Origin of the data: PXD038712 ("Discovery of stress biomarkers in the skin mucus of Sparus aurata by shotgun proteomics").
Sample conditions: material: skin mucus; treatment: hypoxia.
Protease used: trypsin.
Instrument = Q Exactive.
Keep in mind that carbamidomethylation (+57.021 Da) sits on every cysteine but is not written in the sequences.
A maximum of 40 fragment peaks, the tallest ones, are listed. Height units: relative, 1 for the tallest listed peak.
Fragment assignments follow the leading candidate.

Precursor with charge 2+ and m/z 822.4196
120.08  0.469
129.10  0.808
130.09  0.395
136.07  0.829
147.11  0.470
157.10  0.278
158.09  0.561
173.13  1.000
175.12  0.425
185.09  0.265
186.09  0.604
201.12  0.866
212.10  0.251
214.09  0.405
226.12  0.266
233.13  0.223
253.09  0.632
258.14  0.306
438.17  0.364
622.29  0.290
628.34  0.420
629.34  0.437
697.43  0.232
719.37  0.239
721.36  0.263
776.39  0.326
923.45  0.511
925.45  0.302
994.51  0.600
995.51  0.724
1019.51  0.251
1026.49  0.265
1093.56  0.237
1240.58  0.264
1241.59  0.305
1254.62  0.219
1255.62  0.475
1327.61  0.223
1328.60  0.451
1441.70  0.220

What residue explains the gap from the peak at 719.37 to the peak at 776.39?
The gap is 57.02, which matches glycine (G), residue mass 57.02.

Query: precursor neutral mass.
Neutral mass = 2 × (m/z − 1.00728) = 1642.825 Da.

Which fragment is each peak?
imm. F (120.08), y1-18 (129.10), y1-17 (130.09), y1 (147.11), GPA internal (226.12), b2 (253.09), y2-18 (258.14), b4 (438.17), b6 (622.29), y6 (719.37), b7 (721.36), y7 (776.39), y8 (923.45), b9 (925.45)

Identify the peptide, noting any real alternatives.
HDGQIAVFGPAFQEK
ID confidence: 0.90

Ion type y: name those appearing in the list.
y1, y6, y7 and y8.

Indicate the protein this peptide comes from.
E1 ubiquitin-activating enzyme (uba7, A0A671XK77), residues 402 to 416.

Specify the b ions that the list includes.
b2, b4, b6, b7 and b9.